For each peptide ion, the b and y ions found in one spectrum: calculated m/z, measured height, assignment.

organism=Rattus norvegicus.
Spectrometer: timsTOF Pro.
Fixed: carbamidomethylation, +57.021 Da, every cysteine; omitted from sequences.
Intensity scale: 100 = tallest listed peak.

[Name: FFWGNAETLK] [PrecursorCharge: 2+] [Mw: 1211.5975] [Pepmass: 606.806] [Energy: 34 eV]
peak_mz | I(rel) [%] | Annotation
---: | ---: | ---:
295.144 | 69.78 | b2
361.245 | 43.41 | y3
481.223 | 57.37 | b3
490.287 | 83.74 | y4
538.245 | 54.25 | b4
561.324 | 58.15 | y5
675.367 | 41.09 | y6
732.389 | 46.51 | y7
918.468 | 100.00 | y8
1065.536 | 41.09 | y9

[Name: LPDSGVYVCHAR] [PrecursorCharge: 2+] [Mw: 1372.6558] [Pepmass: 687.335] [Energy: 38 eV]
peak_mz | I(rel) [%] | Annotation
---: | ---: | ---:
543.246 | 51.71 | y4
642.314 | 94.38 | y5
805.377 | 97.75 | y6
904.446 | 32.59 | y7
961.467 | 100.00 | y8
1048.499 | 31.47 | y9

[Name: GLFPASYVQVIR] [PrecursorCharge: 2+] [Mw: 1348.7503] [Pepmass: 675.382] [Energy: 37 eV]
peak_mz | I(rel) [%] | Annotation
---: | ---: | ---:
318.181 | 6.04 | b3
387.271 | 25.83 | y3
415.234 | 25.83 | b4
515.330 | 29.13 | y4
573.303 | 31.32 | b6
614.398 | 53.86 | y5
736.366 | 31.86 | b7
777.462 | 40.65 | y6
835.435 | 96.14 | b8
864.494 | 100.00 | y7
935.531 | 32.96 | y8
1032.584 | 96.68 | y9
1179.652 | 26.93 | y10

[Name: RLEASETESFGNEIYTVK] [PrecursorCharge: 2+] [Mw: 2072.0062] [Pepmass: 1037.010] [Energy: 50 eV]
peak_mz | I(rel) [%] | Annotation
---: | ---: | ---:
510.292 | 100.00 | y4
623.376 | 26.37 | y5
916.437 | 35.16 | b8
1003.469 | 43.95 | b9
1150.537 | 25.27 | b10
1207.559 | 29.66 | b11

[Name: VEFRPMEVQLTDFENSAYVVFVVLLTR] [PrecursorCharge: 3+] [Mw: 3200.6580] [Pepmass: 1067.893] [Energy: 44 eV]
peak_mz | I(rel) [%] | Annotation
---: | ---: | ---:
276.167 | 75.54 | y2
389.251 | 20.21 | y3
502.335 | 39.36 | y4
532.288 | 81.93 | b4
601.403 | 20.21 | y5
700.472 | 54.25 | y6
723.358 | 35.11 | b12^2
740.930 | 100.00 | y13^2
796.893 | 71.29 | b13^2
847.540 | 39.36 | y7
946.608 | 46.80 | y8
961.951 | 78.71 | b16^2
997.470 | 68.07 | b17^2
1045.677 | 9.58 | y9
1079.001 | 53.17 | b18^2
1107.594 | 39.36 | y19^2
1128.536 | 51.07 | b19^2
1178.070 | 10.64 | b20^2
1229.635 | 51.07 | b10
1279.777 | 52.15 | y11
1366.809 | 43.63 | y12
1445.709 | 35.11 | b12

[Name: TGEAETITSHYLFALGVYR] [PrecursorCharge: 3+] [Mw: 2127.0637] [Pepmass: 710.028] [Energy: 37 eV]
peak_mz | I(rel) [%] | Annotation
---: | ---: | ---:
288.119 | 26.76 | b3
359.156 | 38.96 | b4
488.199 | 57.28 | b5
494.272 | 24.88 | y4
589.246 | 22.53 | b6
595.770 | 30.52 | b11^2
607.356 | 29.57 | y5
619.838 | 35.21 | y10^2
663.354 | 36.62 | y11^2
678.393 | 20.65 | y6
702.330 | 23.94 | b7
713.878 | 27.71 | y12^2
770.420 | 47.88 | y13^2
820.943 | 100.00 | y14^2
825.462 | 38.04 | y7
885.465 | 34.28 | y15^2
920.983 | 33.81 | y16^2
938.546 | 96.73 | y8
977.483 | 36.16 | b18^2
1014.015 | 24.41 | y18^2
1101.609 | 22.07 | y9
1238.668 | 4.23 | y10
1303.616 | 38.04 | b12
1325.700 | 31.93 | y11